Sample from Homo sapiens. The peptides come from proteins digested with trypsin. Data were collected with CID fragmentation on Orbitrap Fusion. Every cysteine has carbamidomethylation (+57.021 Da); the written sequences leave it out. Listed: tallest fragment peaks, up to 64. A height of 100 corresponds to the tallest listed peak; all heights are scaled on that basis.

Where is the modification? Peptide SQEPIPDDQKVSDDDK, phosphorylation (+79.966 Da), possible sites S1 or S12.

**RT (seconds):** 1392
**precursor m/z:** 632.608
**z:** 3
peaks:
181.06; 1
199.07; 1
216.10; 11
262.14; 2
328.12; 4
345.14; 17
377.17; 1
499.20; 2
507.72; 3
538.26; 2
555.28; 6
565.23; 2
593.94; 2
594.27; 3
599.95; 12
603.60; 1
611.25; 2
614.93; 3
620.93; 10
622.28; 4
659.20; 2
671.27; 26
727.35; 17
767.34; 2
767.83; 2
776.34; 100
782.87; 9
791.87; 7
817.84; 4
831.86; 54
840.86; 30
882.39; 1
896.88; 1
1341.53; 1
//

Checked against y11²⁺ at 671.27, y13²⁺ at 776.34 and y14²⁺ at 840.86: S12 fits, no fit for S1. Modified at S12: SQEPIPDDQKVS[Phospho]DDDK.

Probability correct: 0.99
Matched peaks:
ion	m/z
b2-NH3	199.07
b2	216.10
y2	262.14
b3-NH3	328.12
b3	345.14
y3	377.17
y8-NH3²⁺	499.20
y8²⁺	507.72
b5-NH3	538.26
b5	555.28
y9²⁺	565.23
prec-H3PO4³⁺	599.95
y15³⁺	603.60
y11-H3PO4²⁺	622.28
y5	659.20
y11²⁺	671.27
y13-H3PO4²⁺	727.35
y13-H2O²⁺	767.34
y13-NH3²⁺	767.83
y13²⁺	776.34
y14-H3PO4²⁺	791.87
b14²⁺	817.84
y14-H2O²⁺	831.86
y14²⁺	840.86
b8	882.39
y11	1341.53